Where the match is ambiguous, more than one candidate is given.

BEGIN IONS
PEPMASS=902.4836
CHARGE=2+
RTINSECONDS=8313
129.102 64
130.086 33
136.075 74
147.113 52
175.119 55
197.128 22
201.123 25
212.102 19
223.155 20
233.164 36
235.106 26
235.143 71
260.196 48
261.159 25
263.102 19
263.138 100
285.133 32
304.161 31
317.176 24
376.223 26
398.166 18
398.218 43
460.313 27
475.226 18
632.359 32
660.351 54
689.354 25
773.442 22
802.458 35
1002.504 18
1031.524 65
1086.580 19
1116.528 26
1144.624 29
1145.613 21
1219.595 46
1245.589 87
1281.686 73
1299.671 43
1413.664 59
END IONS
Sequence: YVLFHINDGGEVSILK
Confidence: confident
Close rivals: none close
Mass error: -2.2 ppm | Share of listed intensity explained: 72% | Backbone bonds with an ion: 10 of 15 | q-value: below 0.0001 | Protein match: Putative actin-depolymerizing factor (G4VGX1)
Peak identities: 147.11 y1 | 260.20 y2 | 460.31 y4 | 802.46 y8 | 1031.52 y10 | 1144.62 y11 | 1281.69 y12 | 263.14 b2 | 376.22 b3 | 660.35 b5 | 773.44 b6 | 1002.50 b8 | 1245.59 b11 | 129.10 y1-18 | 130.09 y1-17 | 1413.66 b13-18 | 235.14 a2 | 632.36 a5 | 201.12 internal SI | 233.16 internal LF-28 | 261.16 internal LF | 285.13 internal FH | 398.22 internal LFH | 136.08 Y immonium

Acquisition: The sample was taken from Schistosoma mansoni. Proteolysis was carried out with trypsin.